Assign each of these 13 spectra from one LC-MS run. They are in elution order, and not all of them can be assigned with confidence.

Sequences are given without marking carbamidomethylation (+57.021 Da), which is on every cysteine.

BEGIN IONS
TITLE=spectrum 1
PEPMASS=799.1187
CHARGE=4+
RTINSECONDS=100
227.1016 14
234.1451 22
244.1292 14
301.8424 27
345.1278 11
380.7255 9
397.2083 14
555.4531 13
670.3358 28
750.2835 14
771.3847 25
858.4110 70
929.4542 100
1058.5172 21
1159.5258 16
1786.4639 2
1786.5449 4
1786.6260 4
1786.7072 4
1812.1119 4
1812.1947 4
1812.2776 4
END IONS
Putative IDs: unknown
Measured neutral mass: 3192.446 Da

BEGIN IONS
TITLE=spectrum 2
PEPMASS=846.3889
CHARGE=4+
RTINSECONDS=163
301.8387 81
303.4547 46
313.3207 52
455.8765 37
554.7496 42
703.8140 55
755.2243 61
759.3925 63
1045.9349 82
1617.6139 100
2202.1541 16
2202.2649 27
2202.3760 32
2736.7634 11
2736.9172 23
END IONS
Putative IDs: not identified
Measured neutral mass: 3381.526 Da

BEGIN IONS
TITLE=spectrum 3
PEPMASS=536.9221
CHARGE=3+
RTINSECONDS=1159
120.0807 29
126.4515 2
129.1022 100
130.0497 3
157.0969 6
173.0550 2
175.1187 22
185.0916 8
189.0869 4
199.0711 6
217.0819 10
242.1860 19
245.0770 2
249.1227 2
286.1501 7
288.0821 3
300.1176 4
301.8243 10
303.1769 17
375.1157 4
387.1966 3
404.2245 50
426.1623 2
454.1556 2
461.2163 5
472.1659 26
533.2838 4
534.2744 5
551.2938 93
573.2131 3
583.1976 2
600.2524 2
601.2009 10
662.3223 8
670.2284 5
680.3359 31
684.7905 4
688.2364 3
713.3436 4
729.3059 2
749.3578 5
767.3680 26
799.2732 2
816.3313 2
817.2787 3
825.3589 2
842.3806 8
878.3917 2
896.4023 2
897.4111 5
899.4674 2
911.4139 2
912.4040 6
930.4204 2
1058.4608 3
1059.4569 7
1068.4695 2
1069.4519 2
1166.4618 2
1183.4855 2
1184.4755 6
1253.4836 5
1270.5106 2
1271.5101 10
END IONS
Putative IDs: unassigned
Measured neutral mass: 1607.744 Da

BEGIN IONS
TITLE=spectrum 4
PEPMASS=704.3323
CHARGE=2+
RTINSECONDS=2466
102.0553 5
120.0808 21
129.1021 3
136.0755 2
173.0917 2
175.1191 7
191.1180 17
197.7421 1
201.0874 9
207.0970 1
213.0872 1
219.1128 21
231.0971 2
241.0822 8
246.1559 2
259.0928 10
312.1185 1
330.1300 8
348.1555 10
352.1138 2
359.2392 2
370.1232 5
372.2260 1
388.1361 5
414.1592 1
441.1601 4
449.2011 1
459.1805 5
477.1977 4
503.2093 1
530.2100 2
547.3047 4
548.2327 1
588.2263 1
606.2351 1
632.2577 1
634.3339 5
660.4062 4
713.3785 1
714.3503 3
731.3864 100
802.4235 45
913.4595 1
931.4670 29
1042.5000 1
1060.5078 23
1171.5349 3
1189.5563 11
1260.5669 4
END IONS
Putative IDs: no confident match
Measured neutral mass: 1406.650 Da

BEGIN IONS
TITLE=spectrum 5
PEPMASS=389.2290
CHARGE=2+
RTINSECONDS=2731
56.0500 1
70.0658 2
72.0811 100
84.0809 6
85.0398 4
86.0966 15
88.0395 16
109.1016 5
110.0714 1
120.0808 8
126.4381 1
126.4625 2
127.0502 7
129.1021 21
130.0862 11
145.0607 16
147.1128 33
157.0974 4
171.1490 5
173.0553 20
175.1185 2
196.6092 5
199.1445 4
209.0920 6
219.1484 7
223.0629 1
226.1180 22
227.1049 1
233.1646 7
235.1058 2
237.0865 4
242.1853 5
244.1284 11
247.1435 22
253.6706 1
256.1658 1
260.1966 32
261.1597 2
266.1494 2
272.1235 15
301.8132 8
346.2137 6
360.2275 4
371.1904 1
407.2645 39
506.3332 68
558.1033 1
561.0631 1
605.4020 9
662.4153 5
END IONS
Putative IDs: unidentified
Measured neutral mass: 776.443 Da

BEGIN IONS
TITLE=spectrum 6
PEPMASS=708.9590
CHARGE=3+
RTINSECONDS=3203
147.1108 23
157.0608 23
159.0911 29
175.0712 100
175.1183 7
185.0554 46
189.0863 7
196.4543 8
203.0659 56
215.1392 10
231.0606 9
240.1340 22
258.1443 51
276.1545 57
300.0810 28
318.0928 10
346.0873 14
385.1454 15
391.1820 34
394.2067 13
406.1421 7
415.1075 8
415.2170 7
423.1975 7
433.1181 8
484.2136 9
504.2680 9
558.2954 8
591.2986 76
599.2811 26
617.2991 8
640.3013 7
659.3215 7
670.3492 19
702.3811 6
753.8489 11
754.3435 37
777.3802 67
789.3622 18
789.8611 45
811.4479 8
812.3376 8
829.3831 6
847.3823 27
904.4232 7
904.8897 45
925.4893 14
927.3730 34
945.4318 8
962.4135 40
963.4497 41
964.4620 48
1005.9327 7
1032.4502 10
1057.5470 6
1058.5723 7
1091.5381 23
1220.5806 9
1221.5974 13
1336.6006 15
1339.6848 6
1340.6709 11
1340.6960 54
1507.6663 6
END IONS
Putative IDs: no peptide assigned
Measured neutral mass: 2123.855 Da

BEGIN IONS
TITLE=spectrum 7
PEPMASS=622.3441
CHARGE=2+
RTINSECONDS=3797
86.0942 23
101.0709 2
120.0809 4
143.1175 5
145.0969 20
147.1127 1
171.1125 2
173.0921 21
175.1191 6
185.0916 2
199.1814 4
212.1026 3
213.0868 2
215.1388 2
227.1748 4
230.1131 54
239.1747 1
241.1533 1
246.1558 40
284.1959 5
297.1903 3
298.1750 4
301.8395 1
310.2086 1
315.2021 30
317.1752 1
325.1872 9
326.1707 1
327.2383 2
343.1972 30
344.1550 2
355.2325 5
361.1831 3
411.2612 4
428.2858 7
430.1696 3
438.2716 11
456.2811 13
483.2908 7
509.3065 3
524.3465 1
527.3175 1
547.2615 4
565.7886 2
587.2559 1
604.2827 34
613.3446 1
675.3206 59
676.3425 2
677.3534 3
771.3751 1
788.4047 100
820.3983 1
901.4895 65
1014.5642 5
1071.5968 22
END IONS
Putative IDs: unidentified
Measured neutral mass: 1242.674 Da

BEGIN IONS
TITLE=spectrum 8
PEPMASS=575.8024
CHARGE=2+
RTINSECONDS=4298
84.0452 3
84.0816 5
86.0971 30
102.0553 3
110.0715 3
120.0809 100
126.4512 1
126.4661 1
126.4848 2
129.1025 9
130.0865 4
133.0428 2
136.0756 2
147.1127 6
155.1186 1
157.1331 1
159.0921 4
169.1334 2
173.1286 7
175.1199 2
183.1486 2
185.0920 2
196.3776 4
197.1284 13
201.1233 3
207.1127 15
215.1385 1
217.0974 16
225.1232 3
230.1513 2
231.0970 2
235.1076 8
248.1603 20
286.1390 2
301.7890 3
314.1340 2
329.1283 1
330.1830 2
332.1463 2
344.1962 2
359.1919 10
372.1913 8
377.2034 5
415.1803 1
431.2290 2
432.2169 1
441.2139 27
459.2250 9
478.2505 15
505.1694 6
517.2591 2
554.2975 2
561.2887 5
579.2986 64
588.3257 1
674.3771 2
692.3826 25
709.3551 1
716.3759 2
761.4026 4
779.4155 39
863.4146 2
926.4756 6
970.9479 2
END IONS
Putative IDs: no confident match
Measured neutral mass: 1149.590 Da

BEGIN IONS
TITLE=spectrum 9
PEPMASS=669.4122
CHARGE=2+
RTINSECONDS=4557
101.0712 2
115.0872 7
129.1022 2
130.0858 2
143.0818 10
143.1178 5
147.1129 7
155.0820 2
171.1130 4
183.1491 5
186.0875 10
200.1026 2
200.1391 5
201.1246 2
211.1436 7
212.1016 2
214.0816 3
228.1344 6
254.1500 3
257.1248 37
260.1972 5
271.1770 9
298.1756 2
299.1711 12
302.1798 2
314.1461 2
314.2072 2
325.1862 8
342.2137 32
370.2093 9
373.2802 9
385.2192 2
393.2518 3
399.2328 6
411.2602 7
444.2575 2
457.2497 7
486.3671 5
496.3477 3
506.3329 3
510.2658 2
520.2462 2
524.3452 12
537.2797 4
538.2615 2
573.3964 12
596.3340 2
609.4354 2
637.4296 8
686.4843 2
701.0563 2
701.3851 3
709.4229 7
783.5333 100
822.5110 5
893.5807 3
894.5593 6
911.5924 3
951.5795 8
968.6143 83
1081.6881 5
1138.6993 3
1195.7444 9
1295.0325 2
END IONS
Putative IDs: unknown
Measured neutral mass: 1336.810 Da

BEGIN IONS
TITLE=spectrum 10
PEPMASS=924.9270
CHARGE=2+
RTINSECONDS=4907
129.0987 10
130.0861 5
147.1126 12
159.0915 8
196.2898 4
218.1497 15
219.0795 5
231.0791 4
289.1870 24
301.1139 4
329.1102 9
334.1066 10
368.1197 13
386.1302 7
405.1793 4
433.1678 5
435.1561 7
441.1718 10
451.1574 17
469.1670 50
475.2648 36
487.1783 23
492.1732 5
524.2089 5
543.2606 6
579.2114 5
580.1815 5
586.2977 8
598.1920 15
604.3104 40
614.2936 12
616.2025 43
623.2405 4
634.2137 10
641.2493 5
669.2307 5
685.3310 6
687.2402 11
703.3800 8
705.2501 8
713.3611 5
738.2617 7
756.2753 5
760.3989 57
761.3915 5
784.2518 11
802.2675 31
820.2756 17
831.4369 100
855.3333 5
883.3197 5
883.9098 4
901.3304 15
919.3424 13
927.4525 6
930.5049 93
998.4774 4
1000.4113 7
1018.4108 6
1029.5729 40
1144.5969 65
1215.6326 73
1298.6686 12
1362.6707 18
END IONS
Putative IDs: no reliable match
Measured neutral mass: 1847.839 Da

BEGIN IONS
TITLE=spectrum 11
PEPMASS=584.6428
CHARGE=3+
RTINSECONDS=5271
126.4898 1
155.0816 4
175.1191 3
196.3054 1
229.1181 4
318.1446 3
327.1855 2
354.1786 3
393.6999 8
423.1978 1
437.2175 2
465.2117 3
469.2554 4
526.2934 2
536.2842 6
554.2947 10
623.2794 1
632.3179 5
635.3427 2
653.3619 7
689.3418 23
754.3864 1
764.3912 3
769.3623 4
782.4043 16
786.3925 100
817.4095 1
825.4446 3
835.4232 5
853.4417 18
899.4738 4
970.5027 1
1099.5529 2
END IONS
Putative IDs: no reliable match
Measured neutral mass: 1750.907 Da

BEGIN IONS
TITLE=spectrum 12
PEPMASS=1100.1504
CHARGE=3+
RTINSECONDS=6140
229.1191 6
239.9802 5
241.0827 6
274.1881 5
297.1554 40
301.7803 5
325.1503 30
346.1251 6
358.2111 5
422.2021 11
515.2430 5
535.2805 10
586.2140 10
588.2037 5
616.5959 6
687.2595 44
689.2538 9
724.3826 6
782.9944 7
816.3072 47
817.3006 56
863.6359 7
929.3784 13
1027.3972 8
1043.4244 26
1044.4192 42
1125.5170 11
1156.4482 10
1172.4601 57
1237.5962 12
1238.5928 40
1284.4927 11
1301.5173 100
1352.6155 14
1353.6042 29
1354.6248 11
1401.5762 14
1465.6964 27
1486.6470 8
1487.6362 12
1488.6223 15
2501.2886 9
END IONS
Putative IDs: unassigned
Measured neutral mass: 3297.429 Da

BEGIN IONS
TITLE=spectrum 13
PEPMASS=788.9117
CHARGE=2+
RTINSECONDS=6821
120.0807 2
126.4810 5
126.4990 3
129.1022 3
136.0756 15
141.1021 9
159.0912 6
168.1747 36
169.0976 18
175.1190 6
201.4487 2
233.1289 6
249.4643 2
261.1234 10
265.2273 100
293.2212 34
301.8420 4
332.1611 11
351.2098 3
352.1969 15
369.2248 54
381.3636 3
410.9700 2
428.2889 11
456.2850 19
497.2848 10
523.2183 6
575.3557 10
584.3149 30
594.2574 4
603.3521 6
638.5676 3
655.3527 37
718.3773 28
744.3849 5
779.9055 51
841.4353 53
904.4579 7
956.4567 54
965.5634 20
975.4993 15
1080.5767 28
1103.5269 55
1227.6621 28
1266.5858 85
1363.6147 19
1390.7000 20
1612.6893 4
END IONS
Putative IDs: no peptide assigned
Measured neutral mass: 1575.809 Da

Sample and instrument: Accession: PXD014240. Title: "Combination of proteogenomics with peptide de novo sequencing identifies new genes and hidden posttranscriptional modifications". The sample was taken from Sordaria macrospora. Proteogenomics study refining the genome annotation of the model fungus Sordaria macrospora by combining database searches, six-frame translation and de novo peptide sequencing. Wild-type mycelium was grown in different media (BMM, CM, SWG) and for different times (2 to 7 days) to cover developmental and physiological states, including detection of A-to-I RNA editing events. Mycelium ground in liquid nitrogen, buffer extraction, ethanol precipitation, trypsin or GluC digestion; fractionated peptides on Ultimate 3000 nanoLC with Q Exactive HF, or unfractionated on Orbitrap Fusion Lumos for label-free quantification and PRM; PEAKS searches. Recorded for this sample: strain: R19027 (wild type); genotype: wild type; genome: PRJNA391581; material: mycelium; time: 7 days; medium: BMM liquid medium; method: trypsin digestion, pH 8. Proteins were cut into peptides with trypsin.